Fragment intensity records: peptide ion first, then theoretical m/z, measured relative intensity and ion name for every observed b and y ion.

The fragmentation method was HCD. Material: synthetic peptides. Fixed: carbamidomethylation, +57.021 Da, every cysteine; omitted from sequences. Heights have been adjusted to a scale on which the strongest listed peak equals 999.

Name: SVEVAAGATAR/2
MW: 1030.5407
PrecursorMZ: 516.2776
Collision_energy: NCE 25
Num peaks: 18
175.119 20 y1
187.108 450 b2
246.156 30 y2
273.653 10 y6 2+
309.172 40 y7 2+
316.150 559 b3
347.204 80 y3
358.706 10 y8 2+
415.219 200 b4
418.241 80 y4
423.227 80 y9 2+
475.262 589 y5
486.256 110 b5
546.299 589 y6
557.293 40 b6
617.337 999 y7
716.405 440 y8
845.448 619 y9

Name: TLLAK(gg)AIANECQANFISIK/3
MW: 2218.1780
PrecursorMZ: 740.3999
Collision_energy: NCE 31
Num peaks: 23
147.113 280 y1
215.139 999 b2
260.197 130 y2
328.223 220 b3
347.229 490 y3
399.260 80 b4
460.313 130 y4
540.779 120 y9 2+
607.381 110 y5
712.435 100 b6
721.424 270 y6
792.461 509 y7
825.519 150 b7
896.556 100 b8
910.970 210 y15 2+
920.520 430 y8
946.488 280 y16 2+
980.501 100 b17 2+
1003.030 310 y17 2+
1080.551 430 y9
1209.593 140 y10
1323.636 170 y11
1394.673 240 y12

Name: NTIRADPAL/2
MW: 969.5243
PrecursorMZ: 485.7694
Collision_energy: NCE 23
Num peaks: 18
132.102 490 y1
203.139 60 y2
216.098 160 b2
300.192 320 y3
329.182 10 b3
336.177 120 b6 2+
384.704 659 b7 2+
415.219 30 y4
420.222 390 b8 2+
428.748 20 y8 2+
485.283 140 b4
556.320 40 b5
642.357 120 y6
671.347 719 b6
755.441 330 y7
768.400 160 b7
839.437 999 b8
856.489 40 y8

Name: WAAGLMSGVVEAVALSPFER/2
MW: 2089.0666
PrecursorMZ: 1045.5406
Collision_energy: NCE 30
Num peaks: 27
175.119 250 y1
258.124 330 b2
304.162 30 y2
329.161 140 b3
386.182 200 b4
451.230 20 y3
499.266 280 b5
548.283 549 y4
630.307 140 b6
635.315 689 y5
717.339 20 b7
748.399 320 y6
819.436 759 y7
873.429 110 b9
918.504 350 y8
972.497 40 b10
989.541 519 y9
1101.540 20 b11
1118.584 679 y10
1217.652 999 y11
1316.721 230 y12
1373.742 639 y13
1460.774 879 y14
1591.815 619 y15
1704.899 80 y16
1761.920 120 y17
1832.958 70 y18

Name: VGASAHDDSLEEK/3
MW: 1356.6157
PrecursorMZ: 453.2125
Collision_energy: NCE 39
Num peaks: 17
147.113 999 y1
157.097 520 b2
276.155 760 y2
405.198 211 y3
486.717 718 y8 2+
518.282 113 y4
522.236 225 y9 2+
565.752 127 y10 2+
601.270 84 y11 2+
605.314 281 y5
629.781 98 y12 2+
720.341 310 y6
835.368 647 y7
840.348 28 b9
972.427 394 y8
1043.464 84 y9
1130.496 42 y10

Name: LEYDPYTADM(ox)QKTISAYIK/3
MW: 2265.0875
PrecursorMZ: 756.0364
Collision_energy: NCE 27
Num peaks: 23
147.113 40 y1
243.134 649 b2
260.197 40 y2
406.197 50 b3
423.260 20 y3
494.297 10 y4
521.224 120 b4
581.329 30 y5
599.829 20 y10 2+
657.342 20 y11 2+
692.861 60 y12 2+
743.385 130 y13 2+
795.461 40 y7
824.916 70 y14 2+
873.443 999 y15 2+
922.425 30 b16 2+
923.556 20 y8
930.956 270 y16 2+
1012.488 629 y17 2+
1077.009 90 y18 2+
1198.650 30 y10
1313.677 10 y11
1384.714 20 y12

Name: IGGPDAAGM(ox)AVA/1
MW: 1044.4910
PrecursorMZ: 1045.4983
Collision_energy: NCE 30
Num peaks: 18
171.113 60 b2
228.134 70 b3
260.160 80 y3
325.187 80 b4
407.196 70 y4
440.214 320 b5
464.217 90 y5
511.251 539 b6
535.254 150 y6
582.288 999 b7
606.292 170 y7
639.310 260 b8
786.345 799 b9
818.371 250 y9
857.382 949 b10
875.393 270 y10
932.414 120 y11
956.451 659 b11

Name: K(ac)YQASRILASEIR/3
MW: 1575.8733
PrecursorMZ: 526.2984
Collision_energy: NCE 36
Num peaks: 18
175.119 120 y1
288.203 340 y2
334.176 80 b2
388.706 70 b6 2+
417.246 10 y3
445.248 10 b7 2+
462.235 40 b3
479.296 20 y8 2+
504.278 60 y4
522.812 90 y9 2+
558.330 340 y10 2+
575.315 140 y5
622.359 999 y11 2+
688.399 100 y6
703.891 789 y12 2+
776.405 30 b6
801.483 60 y7
889.489 20 b7

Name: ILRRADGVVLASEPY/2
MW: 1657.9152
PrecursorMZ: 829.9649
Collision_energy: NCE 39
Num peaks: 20
182.081 150 y1
227.175 30 b2
279.134 999 y2
383.277 50 b3
391.735 140 b7 2+
441.269 200 b8 2+
490.804 290 b9 2+
539.378 30 b4
547.346 300 b10 2+
582.864 170 b11 2+
610.415 40 b5
626.380 120 b12 2+
690.902 150 b13 2+
725.442 150 b6
739.428 30 b14 2+
782.463 20 b7
881.532 30 b8
980.600 30 b9
1093.684 20 b10
1380.796 20 b13

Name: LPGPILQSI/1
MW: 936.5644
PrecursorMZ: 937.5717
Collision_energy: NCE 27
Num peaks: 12
211.144 100 b2
268.166 150 b3
347.193 90 y3
365.218 440 b4
460.277 90 y4
478.302 899 b5
591.386 529 b6
670.413 280 y6
719.445 619 b7
727.435 350 y7
806.477 240 b8
824.488 999 y8

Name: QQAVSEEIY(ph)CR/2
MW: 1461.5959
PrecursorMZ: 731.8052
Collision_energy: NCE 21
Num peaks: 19
175.119 50 y1
257.124 160 b2
328.162 90 b3
335.150 80 y2
427.230 110 b4
514.262 10 b5
518.694 40 y7 2+
568.228 110 y8 2+
578.179 290 y3
603.747 100 y9 2+
643.305 20 b6
691.263 150 y4
772.347 20 b7
820.306 160 y5
885.431 20 b8
949.349 170 y6
1036.380 999 y7
1135.449 170 y8
1206.486 230 y9

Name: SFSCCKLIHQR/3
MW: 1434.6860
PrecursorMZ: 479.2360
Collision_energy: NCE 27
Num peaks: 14
175.119 20 y1
220.622 30 y3 2+
235.108 100 b2
303.178 30 y2
440.236 120 y3
477.769 60 y7 2+
553.320 60 y4
557.784 120 y8 2+
601.300 999 y9 2+
666.405 40 y5
674.834 50 y10 2+
794.500 20 y6
883.380 20 b7
954.530 10 y7

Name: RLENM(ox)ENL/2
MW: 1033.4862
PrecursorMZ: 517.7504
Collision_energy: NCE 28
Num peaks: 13
132.102 230 y1
246.145 300 y2
257.143 20 b4 2+
270.192 180 b2
330.660 490 b5 2+
375.187 20 y3
395.182 390 b6 2+
399.235 470 b3
452.203 150 b7 2+
513.278 559 b4
660.313 809 b5
789.356 999 b6
903.399 759 b7